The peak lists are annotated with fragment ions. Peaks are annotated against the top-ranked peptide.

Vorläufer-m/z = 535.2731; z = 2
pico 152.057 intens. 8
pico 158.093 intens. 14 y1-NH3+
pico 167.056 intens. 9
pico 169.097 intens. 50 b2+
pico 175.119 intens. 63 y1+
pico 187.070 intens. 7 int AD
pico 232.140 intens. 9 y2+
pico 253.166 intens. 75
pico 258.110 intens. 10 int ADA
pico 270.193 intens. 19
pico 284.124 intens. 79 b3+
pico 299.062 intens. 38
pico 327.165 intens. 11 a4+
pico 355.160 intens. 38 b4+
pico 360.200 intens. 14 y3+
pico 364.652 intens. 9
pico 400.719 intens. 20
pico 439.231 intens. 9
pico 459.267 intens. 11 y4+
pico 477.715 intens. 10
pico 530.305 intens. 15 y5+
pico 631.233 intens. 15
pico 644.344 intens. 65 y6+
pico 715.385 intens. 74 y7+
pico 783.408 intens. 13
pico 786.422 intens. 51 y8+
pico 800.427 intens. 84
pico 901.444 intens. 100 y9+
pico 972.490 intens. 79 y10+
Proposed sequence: PADAANAVQGR (0.99)
Chemical formula: C43H72N16O16; Precursor mass error: +0.4 ppm; Matched intensity: 69%; Bonds covered: 10 of 10; Organism: Ruegeria pomeroyi

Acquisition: Organisms in this study: Alteromonas macleodii and Ruegeria pomeroyi DSS-3. Conditions of this sample: strain: DSS-3; material: cells; medium: acetate. Enzymatic digestion was performed using trypsin. The instrument was Orbitrap Fusion.